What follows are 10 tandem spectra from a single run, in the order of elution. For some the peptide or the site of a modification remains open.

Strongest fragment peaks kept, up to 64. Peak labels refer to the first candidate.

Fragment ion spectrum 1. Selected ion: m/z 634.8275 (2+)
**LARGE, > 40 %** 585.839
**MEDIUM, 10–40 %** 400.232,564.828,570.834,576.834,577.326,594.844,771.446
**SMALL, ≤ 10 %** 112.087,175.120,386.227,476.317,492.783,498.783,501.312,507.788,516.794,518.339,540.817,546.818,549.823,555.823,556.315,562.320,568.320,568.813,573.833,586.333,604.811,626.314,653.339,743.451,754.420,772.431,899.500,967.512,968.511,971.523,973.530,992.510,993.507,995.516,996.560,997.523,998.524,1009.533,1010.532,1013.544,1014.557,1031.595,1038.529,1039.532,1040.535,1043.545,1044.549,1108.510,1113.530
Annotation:
ion	m/z
y1 +R	175.12
y3 +PQ	400.23
b2 +(tmtpro)-GR	518.34
y6-H3PO4	653.34
b2-NH3	501.31
b5-H3PO4	771.45
b5-H3PO4++	386.23
b7-H3PO4	996.56
b7-H3PO4++	498.78
prec-H3PO4++	585.84
prec-NH3++	626.31
imm R-NH3	112.09
Shortlist:
1) (tmtpro)-GRPSS(ph)PQR 75%
2) (tmtpro)-GRPS(ph)SPQR 10%
Localization is not certain.
Protein match: Neurabin-1 (Ppp1r9a, H3BJD6)
Taxon: Mus musculus
Precursor neutral mass: 1267.640 Da

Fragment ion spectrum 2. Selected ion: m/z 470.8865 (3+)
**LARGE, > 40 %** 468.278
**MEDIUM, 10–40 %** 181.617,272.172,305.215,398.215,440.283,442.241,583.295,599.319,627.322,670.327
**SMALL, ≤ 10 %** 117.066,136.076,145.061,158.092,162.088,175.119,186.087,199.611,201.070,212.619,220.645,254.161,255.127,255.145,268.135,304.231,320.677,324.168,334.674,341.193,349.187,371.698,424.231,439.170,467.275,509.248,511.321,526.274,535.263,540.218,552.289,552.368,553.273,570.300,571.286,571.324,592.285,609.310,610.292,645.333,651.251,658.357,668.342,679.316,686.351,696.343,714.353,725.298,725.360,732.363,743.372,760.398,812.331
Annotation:
ion	m/z
y1 +R	175.12
y2 +P	272.17
y3 +S(ph)	439.17
y4 +T	540.22
y6 +GQ	725.30
y7 +S	812.33
b1 +(tmtpro)-Y	468.28
b2 +M	599.32
b3 +S	686.35
b4 +G	743.37
y1-NH3	158.09
y2-H2O	254.16
y2-NH3	255.15
y3-H3PO4	341.19
y4-H3PO4	442.24
y5-H3PO4	570.30
y5-NH3	651.25
y6-H3PO4	627.32
y7-H3PO4	714.35
b3-H2O	668.34
b4-H2O	725.36
a1	440.28
a2	571.32
a3	658.36
SG-CO internal	117.07
SG internal	145.06
GQ internal	186.09
imm Y	136.08
cleaved tag	305.22
Shortlist:
1) (tmtpro)-YMSGQTS(ph)PR 99%
Backbone bonds with an ion: 8 of 8
Protein match: Rab5 GDP/GTP exchange factor (Rabgef1, Q9JM13)
Taxon: Mus musculus
Precursor neutral mass: 1409.638 Da

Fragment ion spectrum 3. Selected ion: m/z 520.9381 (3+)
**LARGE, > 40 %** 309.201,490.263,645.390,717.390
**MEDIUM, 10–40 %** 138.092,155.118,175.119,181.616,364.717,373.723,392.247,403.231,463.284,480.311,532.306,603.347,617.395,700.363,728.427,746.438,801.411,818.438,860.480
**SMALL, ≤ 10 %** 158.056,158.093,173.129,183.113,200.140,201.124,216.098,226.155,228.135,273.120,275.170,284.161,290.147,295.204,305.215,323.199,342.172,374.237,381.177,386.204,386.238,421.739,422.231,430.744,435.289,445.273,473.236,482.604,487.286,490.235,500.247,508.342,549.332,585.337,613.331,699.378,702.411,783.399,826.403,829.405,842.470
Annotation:
ion	m/z
y1 +R	175.12
y2 +D	290.15
y3 +L	403.23
y4 +S	490.26
y5 +L	603.35
y6 +N	717.39
y7 +T	818.44
b1 +(tmtpro)-S	392.25
b2 +A	463.28
y1-NH3	158.09
y2-NH3	273.12
y3-NH3	386.20
y4-NH3	473.24
y5-H2O	585.34
y6-H2O	699.38
y6-NH3	700.36
y7-NH3	801.41
b2-H2O	445.27
b3-H3PO4	532.31
b4-H3PO4	645.39
b5-H3PO4	746.44
b5-H2O	826.40
b6-H3PO4	860.48
a2	435.29
LS-CO internal	173.13
LS-H2O internal	183.11
NL-CO internal	200.14
LS internal	201.12
TN internal	216.10
NL internal	228.14
cleaved tag	305.22
Shortlist:
1) (tmtpro)-SAS(ph)ITNLSLDR 99%
Backbone bonds with an ion: 9 of 10
Protein match: 1-phosphatidylinositol 3-phosphate 5-kinase (Pikfyve, Q9Z1T6)
Taxon: Mus musculus
Precursor neutral mass: 1559.792 Da

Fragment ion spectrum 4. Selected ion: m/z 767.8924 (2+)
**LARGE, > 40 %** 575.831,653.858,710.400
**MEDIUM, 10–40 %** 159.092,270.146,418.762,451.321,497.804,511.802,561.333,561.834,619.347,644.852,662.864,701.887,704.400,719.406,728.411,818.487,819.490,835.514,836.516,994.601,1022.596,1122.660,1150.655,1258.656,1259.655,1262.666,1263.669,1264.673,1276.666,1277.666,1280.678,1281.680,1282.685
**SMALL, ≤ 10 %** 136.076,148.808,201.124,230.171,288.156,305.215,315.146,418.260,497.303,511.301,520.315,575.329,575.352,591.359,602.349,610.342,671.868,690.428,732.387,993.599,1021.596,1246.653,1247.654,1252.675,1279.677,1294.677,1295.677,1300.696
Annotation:
ion	m/z
b4	835.51
b4++	418.26
b5 +W	1021.60
b5++	511.30
b6++ +Q	575.33
y2-H3PO4	201.12
y3-H3PO4	288.16
b2-NH3	591.36
b3-NH3	690.43
b4-NH3	818.49
a5	993.60
imm W	159.09
cleaved tag	305.22
Shortlist:
1) (tmtpro)-RFVQWQSS(ph)I 70%
2) (tmtpro)-RFVQWQS(ph)SI 20%
Localization is not certain.
Protein match: Protein tweety homolog 1 (Ttyh1, Q9D3A9)
Taxon: Mus musculus
Precursor neutral mass: 1533.770 Da

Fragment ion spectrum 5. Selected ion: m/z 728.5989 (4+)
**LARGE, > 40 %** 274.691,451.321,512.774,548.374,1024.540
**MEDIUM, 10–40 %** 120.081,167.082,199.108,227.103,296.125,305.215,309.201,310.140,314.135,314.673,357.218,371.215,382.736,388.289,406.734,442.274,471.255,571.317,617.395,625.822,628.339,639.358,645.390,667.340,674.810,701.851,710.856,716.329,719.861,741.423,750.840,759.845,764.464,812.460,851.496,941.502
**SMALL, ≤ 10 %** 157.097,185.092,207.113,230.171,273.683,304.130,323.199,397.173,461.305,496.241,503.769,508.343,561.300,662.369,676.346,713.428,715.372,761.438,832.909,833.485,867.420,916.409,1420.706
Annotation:
ion	m/z
y1 +K(tmtpro)	451.32
y2 +P	548.37
y2++	274.69
y3 +S(ph)	715.37
b1 +(tmtpro)-H	442.27
b2 +E	571.32
b3 +G	628.34
b3++	314.67
b4 +L	741.42
b4++	371.22
b5 +A	812.46
b5++	406.73
b6 +E	941.50
b6++	471.26
b9++ +T(ph)PE	674.81
y3-H3PO4	617.40
y3-H3PO4++	309.20
y4-H3PO4	764.46
y4-H3PO4++	382.74
y5-H3PO4	851.50
y9-H3PO4++	639.36
b7-H3PO4	1024.54
b7-H3PO4++	512.77
b8-H3PO4++	561.30
b9-H3PO4++	625.82
b10-H3PO4++	676.35
b10-H2O++	716.33
b11-H3PO4++	719.86
b11-H2O++	759.85
b13-H3PO4++	832.91
b14-H2O++	916.41
a4	713.43
SP-CO internal	157.10
SP-H2O internal	167.08
SP internal	185.09
PE-CO internal	199.11
PE internal	227.10
SPE-H2O internal	296.13
SPE internal	314.14
imm F	120.08
cleaved tag	305.22
Shortlist:
1) (tmtpro)-HEGLAET(ph)PETSPESLSFS(ph)PK(tmtpro) 99%
Backbone bonds with an ion: 10 of 19
Protein match: Ankyrin-2 (Ank2, Q8C8R3)
Taxon: Mus musculus
Precursor neutral mass: 2910.366 Da

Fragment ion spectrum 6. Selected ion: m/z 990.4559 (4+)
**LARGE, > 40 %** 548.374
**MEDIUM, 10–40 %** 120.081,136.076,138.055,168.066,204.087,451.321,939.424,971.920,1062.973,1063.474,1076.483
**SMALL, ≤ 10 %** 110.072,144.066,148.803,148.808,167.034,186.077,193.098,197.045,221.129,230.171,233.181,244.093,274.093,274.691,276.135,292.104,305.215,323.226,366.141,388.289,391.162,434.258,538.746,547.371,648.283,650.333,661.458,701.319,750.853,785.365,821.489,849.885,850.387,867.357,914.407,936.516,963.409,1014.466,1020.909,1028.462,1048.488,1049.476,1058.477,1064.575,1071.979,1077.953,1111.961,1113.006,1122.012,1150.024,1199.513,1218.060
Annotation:
ion	m/z
y1 +K(tmtpro)	451.32
y2 +P	548.37
y2++	274.69
y3 +L	661.46
y4 +C(cam)	821.49
y5 +D	936.52
y6 +Q	1064.58
b1 +(tmtpro)-E	434.26
b3 +SE	650.33
b6 +SSD	939.42
b7 +H	1076.48
b7++	538.75
b10++ +PPM	701.32
b11++ +V	750.85
b15++	1020.91
b7-H2O	1058.48
b12-H3PO4++	785.37
b13-H3PO4++	849.89
b14-H3PO4++	914.41
b15-H3PO4++	971.92
b16-H3PO4++	1028.46
b17-H3PO4++	1071.98
b17-H2O++	1111.96
b19-H3PO4++	1150.02
a7	1048.49
QD internal	244.09
FQ internal	276.14
FQD internal	391.16
imm H	110.07
imm F	120.08
imm Y	136.08
cleaved tag	305.22
b13-H3PO4++ 13C	850.39
Shortlist:
1) (tmtpro)-ESESSDHPPMVS(ph)EEDISVGYSTFQDC(cam)LPK(tmtpro) 99%
Backbone bonds with an ion: 13 of 28
Protein match: Ankyrin-2 (Ank2, Q8C8R3)
Taxon: Mus musculus
Precursor neutral mass: 3957.794 Da

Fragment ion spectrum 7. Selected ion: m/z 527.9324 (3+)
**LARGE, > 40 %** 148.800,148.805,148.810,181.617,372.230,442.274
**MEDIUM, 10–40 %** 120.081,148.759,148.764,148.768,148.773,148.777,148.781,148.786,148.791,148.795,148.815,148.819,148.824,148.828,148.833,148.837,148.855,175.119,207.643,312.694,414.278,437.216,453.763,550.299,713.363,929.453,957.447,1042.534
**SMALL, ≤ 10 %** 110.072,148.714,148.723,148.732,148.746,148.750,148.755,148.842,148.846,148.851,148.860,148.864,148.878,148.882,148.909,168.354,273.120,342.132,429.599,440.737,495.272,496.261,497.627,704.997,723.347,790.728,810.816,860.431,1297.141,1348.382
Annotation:
ion	m/z
y1 +R	175.12
y3 +FD	437.22
y4 +I	550.30
y5 +Y	713.36
y6 +F	860.43
b1 +(tmtpro)-H	442.27
y2-NH3	273.12
y7-H3PO4	929.45
y8-H3PO4	1042.53
b3-H3PO4++	312.69
a1	414.28
prec-H3PO4+++	495.27
imm H	110.07
imm F	120.08
Shortlist:
1) (tmtpro)-HLS(ph)FYIFDR 99%
Backbone bonds with an ion: 6 of 8
Protein match: Ras GTPase-activating protein 3 (Rasa3, Q60790)
Taxon: Mus musculus
Precursor neutral mass: 1580.775 Da

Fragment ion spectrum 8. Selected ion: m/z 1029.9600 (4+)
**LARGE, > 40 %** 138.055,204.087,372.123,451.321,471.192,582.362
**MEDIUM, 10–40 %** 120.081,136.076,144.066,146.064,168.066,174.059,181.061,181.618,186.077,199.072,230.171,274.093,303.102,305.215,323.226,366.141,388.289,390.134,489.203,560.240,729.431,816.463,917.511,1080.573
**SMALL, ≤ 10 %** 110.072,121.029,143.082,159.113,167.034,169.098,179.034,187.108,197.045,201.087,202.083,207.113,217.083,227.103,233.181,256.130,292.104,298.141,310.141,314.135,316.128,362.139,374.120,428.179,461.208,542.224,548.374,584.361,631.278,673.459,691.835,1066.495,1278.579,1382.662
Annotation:
ion	m/z
y1 +K(tmtpro)	451.32
y2 +M	582.36
y3 +F	729.43
y4 +S	816.46
y5 +T	917.51
y6 +Y	1080.57
b1 +(ac)-M	174.06
b2 +E	303.10
b3 +S	390.13
b4 +V	489.20
b5 +A	560.24
b6 +A	631.28
b3-H2O	372.12
b4-H2O	471.19
b5-H2O	542.22
a1	146.06
a3	362.14
a4	461.21
AA internal	143.08
SV-CO internal	159.11
PA internal	169.10
SV internal	187.11
ES-H2O internal	199.07
AE internal	201.09
SN internal	202.08
ES internal	217.08
PE internal	227.10
PES internal	314.14
SNN internal	316.13
PESN internal	428.18
imm H	110.07
imm F	120.08
imm Y	136.08
cleaved tag	305.22
Shortlist:
1) (ac)-MESVAAESS(ph)PALENEHFQETPESNNSVYTSFMK(tmtpro) 50%
2) (ac)-MESVAAES(ph)SPALENEHFQETPESNNSVYTSFMK(tmtpro) 15%
3) (ac)-MESVAAESSPALENEHFQET(ph)PESNNSVYTSFMK(tmtpro) 10%
4) (ac)-MESVAAESSPALENEHFQETPESNNS(ph)VYTSFMK(tmtpro) 5%
5) something else 20%
Localization is not certain.
Protein match: 5'-AMP-activated protein kinase subunit gamma-1 (Prkag1, O54950)
Taxon: Mus musculus
Precursor neutral mass: 4115.811 Da

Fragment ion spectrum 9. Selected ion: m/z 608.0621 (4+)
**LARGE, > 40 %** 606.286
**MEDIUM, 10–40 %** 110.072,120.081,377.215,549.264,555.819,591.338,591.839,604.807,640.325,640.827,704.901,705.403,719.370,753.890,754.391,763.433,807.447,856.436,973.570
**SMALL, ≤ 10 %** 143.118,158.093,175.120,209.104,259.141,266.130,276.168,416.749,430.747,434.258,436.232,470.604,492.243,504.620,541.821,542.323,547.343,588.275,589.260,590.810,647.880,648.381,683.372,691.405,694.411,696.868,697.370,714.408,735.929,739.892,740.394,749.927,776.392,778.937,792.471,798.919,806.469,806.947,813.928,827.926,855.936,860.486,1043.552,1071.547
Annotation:
ion	m/z
y1 +R	175.12
y2 +T	276.17
y3 +T	377.22
y4 +D	492.24
y5 +G	549.26
y6 +G	606.29
y7 +I	719.37
y8 +G	776.39
b1 +(tmtpro)-E	434.26
b2 +L	547.34
b3 +F	694.41
b6 +S(ph)PL	1071.55
b7++ +H	604.81
b8++ +A	640.33
b9++ +L	696.87
b10++ +N	753.89
b12++ +FG	855.94
y1-NH3	158.09
y2-NH3	259.14
y5-H2O++	266.13
y6-H2O	588.28
y6-NH3	589.26
b4-H3PO4	763.43
b5-H3PO4	860.49
b6-H3PO4	973.57
b7-H3PO4++	555.82
b8-H3PO4++	591.34
b9-H3PO4++	647.88
b10-H3PO4++	704.90
b12-H3PO4++	806.95
a6	1043.55
HA internal	209.10
HALN internal	436.23
imm H	110.07
imm F	120.08
b8-H3PO4++ 13C	591.84
b8++ 13C	640.83
b9-H3PO4++ 13C	648.38
b9++ 13C	697.37
b10-H3PO4++ 13C	705.40
b10++ 13C	754.39
Shortlist:
1) (tmtpro)-ELFS(ph)PLHALNFGIGGDTTR 99%
Backbone bonds with an ion: 16 of 18
Protein match: Platelet-activating factor acetylhydrolase IB subunit alpha2 (Pafah1b2, Q61206)
Taxon: Mus musculus
Precursor neutral mass: 2428.219 Da

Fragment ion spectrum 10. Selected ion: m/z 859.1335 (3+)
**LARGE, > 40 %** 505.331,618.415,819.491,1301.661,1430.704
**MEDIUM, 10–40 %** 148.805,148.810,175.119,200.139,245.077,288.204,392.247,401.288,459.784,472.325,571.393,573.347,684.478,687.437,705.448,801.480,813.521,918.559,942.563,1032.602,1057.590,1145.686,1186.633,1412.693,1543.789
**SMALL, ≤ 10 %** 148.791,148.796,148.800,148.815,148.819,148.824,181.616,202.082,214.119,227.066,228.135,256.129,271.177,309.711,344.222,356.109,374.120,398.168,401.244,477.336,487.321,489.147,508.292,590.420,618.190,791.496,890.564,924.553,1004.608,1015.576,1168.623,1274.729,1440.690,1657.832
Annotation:
ion	m/z
y1 +R	175.12
y2 +I	288.20
y3 +I	401.29
y4 +A	472.33
y5 +V	571.39
y6 +L	684.48
y7 +E	813.52
y8 +E	942.56
y9 +D	1057.59
y10 +E	1186.63
y11 +D	1301.66
y12 +E	1430.70
y13 +I	1543.79
y14 +N	1657.83
b1 +(tmtpro)-S	392.25
b2 +L	505.33
b3 +L	618.42
b4 +S	705.45
b5 +N	819.49
b6 +V	918.56
b7 +N	1032.60
b8 +I	1145.69
b9 +E	1274.73
y2-NH3	271.18
y8-H2O	924.55
y10-H2O	1168.62
y12-H2O	1412.69
b2-H2O	487.32
b4-H2O	687.44
b5-H2O	801.48
b7-NH3	1015.58
a2	477.34
a3	590.42
a5	791.50
a6	890.56
a7	1004.61
NI-CO internal	200.14
SN internal	202.08
NV internal	214.12
ED-H2O internal	227.07
NI internal	228.14
ED internal	245.08
EDE-H2O internal	356.11
EDE internal	374.12
EDED internal	489.15
Shortlist:
1) (tmtpro)-SLLSNVNIEDEDEELVAIIR 99%
Backbone bonds with an ion: 19 of 19
Protein match: Calmodulin-regulated spectrin-associated protein 1 (Camsap1, A2AHC3)
Taxon: Mus musculus
Precursor neutral mass: 2574.379 Da

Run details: The sample was sourced from Mus musculus. Substantia nigra lysed in urea/SDS EPPS buffer, reduced, alkylated, SP3 cleanup, Lys-C/trypsin digestion, TMTpro labelling and pooling; Fe-NTA phosphopeptide enrichment, flow-through for total proteome with basic reversed-phase fractionation; Orbitrap Fusion Lumos/Eclipse LC-MS/MS. Sample conditions: strain: C57BL/6J; material: substantia nigra; extract: phosphopeptide enrichment (Fe-NTA); method: TMTpro multiplex, Orbitrap LC-MS/MS; mixed conditions: alpha-synuclein monomer or preformed fibril injection, normoxia (21% oxygen) or hypoxia (11% oxygen). Proteins were subjected to digestion with trypsin. Fragmentation = HCD.